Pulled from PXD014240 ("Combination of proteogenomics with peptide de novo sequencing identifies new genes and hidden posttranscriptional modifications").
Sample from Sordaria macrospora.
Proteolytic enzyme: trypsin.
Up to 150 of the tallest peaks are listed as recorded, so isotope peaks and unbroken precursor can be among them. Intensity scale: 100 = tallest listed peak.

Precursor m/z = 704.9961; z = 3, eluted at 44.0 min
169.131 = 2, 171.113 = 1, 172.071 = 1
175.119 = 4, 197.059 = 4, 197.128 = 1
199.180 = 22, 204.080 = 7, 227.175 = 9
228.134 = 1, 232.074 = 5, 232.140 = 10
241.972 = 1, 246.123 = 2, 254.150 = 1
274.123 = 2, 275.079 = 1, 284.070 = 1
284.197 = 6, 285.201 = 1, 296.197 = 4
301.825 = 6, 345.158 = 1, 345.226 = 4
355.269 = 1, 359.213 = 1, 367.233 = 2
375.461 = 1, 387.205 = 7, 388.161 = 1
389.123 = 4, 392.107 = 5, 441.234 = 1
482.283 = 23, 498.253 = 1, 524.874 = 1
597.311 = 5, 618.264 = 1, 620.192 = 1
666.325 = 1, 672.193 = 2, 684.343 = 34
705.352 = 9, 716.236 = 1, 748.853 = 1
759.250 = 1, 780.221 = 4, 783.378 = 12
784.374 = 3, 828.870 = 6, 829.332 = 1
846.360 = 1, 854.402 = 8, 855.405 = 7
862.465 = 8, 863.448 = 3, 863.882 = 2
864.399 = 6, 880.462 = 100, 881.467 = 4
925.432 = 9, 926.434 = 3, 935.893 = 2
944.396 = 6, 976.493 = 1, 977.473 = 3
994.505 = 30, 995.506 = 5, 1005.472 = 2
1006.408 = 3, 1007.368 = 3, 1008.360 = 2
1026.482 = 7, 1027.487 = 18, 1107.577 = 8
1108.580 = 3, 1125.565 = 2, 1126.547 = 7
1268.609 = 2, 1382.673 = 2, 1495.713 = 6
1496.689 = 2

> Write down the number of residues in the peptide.
Residue count: 19.

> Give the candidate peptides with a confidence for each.
1. LLC(cam)AC(cam)GGNC(cam)LNPVSDHIGR	0.99

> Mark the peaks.
169.131  PV-CO internal
171.113  IG internal
172.071  GN internal
175.119  y1+
197.128  PV internal
199.180  a2+
204.080  C(cam)A-CO internal
227.175  b2+
228.134  LN internal
232.074  C(cam)A internal
232.140  y2+
274.123  LC(cam) internal
275.079  NC(cam) internal
345.158  LC(cam)A internal
345.226  y3+
359.213  a3+
387.205  b3+
389.123  C(cam)GGN internal
392.107  C(cam)AC(cam) internal
482.283  y4+
597.311  y5+
666.325  y6-H2O+
684.343  y6+
829.332  b8-NH3+
846.360  b8+
863.882  y16++
880.462  y8+
881.467  y8+ iso1
976.493  y9-H2O+
977.473  y9-NH3+
994.505  y9+
995.506  y9+ iso1
1495.713  y14+

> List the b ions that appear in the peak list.
b2, b3 and b8.

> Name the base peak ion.
The peak at m/z 880.462 belongs to y8+, i.e. the last 8 residues (PVSDHIGR), charge 1+.

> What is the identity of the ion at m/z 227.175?
m/z 227.175 corresponds to b2+, i.e. the first 2 residues (LL), charge 1+.